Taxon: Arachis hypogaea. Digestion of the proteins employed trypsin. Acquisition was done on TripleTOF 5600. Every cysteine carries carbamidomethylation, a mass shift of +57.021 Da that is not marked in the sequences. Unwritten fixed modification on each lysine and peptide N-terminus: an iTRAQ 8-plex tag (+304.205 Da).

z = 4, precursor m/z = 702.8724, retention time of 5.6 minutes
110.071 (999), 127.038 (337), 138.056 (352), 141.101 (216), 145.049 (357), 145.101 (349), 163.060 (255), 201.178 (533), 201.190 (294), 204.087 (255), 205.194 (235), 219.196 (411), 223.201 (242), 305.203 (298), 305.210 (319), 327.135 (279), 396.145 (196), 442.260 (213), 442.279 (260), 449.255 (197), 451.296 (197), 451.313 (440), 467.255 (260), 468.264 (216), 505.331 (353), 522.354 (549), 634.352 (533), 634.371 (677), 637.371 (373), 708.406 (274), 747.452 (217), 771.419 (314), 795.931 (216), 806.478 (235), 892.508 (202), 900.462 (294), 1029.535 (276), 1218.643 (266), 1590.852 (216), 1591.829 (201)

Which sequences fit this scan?
SIEHEEEKPNDSPADAK
P(correct): 99%

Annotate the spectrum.
110.071 imm. H, 305.210 intact tag, 451.313 y1, 505.331 b2, 522.354 y2, 634.371 b3, 637.371 y3, 708.406 y4, 771.419 b4, 795.931 b8 2+, 892.508 y6, 900.462 b5, 1029.535 b6, 1218.643 y9, 1590.852 b8

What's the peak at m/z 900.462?
The annotation at m/z 900.462 is b5, which stands for the first 5 residues (SIEHE), charge 1+.

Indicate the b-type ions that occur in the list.
b2, b3, b4, b5, b6 and b8.

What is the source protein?
Uncharacterized protein (Ahy_A09g045038, A0A445BLD8), residues 71 to 87.

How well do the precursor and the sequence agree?
A theoretical m/z of 702.8749 puts the error at -3.6 ppm.